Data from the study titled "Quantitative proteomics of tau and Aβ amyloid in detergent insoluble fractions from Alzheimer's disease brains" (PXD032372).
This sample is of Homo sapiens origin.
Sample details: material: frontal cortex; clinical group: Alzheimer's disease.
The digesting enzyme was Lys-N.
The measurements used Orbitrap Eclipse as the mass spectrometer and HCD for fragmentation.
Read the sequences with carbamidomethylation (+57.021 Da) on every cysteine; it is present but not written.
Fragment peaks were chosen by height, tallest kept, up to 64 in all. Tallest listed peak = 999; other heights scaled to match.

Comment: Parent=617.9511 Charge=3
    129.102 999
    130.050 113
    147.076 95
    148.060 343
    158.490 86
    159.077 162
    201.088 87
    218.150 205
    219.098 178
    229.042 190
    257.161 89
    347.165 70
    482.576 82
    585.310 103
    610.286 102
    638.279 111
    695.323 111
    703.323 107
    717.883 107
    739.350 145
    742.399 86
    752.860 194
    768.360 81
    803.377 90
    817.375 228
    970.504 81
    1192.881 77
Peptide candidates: {"KSEFFEKHGEEGVEAE": "90%"}
Molecular formula: C81H118N20O30
Bonds covered: 6 of 15
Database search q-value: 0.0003
Species: Homo sapiens
Precursor neutral mass: 1850.831 Da
Stretches of unproven order: K1-E6, K7-E10, E11-G12
Peak identities:
y1 148.060
y2 219.098
b6 768.360
b10++ 610.286
b12++ 703.323
b13++ 752.860
b14++ 817.375
y1-H2O 130.050
y2-H2O 201.088